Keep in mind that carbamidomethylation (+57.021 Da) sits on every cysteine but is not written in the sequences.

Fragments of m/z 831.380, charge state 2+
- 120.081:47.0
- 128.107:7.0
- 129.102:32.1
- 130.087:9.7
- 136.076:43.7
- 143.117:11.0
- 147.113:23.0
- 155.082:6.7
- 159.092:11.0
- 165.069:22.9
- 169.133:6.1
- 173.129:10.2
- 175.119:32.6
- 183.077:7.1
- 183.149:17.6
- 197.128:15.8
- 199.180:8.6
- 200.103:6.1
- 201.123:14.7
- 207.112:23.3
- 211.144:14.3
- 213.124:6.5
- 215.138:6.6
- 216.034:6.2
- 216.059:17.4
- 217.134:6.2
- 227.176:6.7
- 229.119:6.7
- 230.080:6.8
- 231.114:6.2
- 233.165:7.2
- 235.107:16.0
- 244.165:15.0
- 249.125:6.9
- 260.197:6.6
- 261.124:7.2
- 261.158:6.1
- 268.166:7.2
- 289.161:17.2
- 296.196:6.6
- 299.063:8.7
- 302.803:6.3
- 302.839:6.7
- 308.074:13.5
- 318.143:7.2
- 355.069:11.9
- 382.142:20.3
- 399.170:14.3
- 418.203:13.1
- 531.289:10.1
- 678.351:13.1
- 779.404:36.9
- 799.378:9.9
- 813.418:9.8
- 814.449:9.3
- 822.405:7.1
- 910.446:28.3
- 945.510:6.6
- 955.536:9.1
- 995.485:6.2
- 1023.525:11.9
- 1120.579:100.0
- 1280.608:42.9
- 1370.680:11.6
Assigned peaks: {"immonium F": 120.081, "immonium Y": 136.076, "y1": 175.119, "int PL-28": 183.149, "a2": 207.112, "int PL": 211.144, "int TF-18": 231.114, "int FI-28": 233.165, "b2": 235.107, "int TF": 249.125, "int FI": 261.158, "y3": 289.161, "int M(ox)C": 308.074, "b3-64": 318.143, "b3": 382.142, "y4": 418.203, "y5": 531.289, "y6": 678.351, "y7": 779.404, "parent-64^2": 799.378, "y8": 910.446, "y9": 1023.525, "y10": 1120.579, "y11": 1280.608}
Putative peptide: AYM(ox)CPLMTFIEGGR - 99%
PTMs: oxidation on M3 | Calculated mass: 1660.7412 Da | Matched intensity: 57% | Bonds covered: 11 of 13 | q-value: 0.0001 | From protein: SEC24 homolog C, COPII coat complex component (Sec24c, G3X972) | Protein positions: 432-445 | Precursor neutral mass: 1660.745 Da | Order not fixed by the main ion series: A1-Y2

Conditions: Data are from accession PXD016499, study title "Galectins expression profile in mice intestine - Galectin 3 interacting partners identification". The sample was prepared from Mus musculus. Recorded for this sample: strain: C57BL/6; material: jejunum enterocytes. The protein sample was treated with trypsin for digestion. Method used for fragmentation: HCD.